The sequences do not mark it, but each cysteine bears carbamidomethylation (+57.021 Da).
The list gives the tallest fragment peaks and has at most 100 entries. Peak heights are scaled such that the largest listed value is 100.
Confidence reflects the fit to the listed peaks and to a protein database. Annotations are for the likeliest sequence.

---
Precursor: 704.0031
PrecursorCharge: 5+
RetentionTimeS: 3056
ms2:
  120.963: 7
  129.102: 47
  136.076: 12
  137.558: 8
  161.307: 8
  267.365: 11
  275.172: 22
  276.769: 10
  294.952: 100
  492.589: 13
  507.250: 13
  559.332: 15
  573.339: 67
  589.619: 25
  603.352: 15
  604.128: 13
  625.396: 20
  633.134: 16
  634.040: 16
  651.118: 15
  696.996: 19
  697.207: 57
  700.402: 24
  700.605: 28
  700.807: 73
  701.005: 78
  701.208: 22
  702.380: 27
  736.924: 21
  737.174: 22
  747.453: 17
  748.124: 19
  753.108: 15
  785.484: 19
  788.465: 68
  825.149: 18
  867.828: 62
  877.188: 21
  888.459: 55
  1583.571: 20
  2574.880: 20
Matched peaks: y1-H2O (129.102), Y immonium (136.076), y3 (275.172), y6 (573.339), b5 (625.396), y17 3+ (634.040), prec-H2O 5+ (700.402), prec-NH3 5+ (700.605), prec-NH3 5+ isotope (700.807), prec-NH3 5+ 2nd isotope (701.005), prec-NH3 5+ 3rd isotope (701.208), y7 (702.380), b19 3+ (747.453), b6 (788.465), y8 (888.459)
Leading candidate: RLIELYKEAGISKDRILIKLSSTWEGIQAGK
Confidence: 0.90
Other contenders: none
Share of listed intensity explained: 50%; Protein: Transaldolase (TALDO1, P37837); Organism: Homo sapiens; Measured neutral mass: 3514.979 Da; Order not fixed by the main ion series: R1-L5, K7-D14, R15-K19, L20-T23, G26-Q28, A29-K31

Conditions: Source organism: Homo sapiens. Peptides were produced with trypsin as the protease. Tandem mass spectra were obtained by HCD.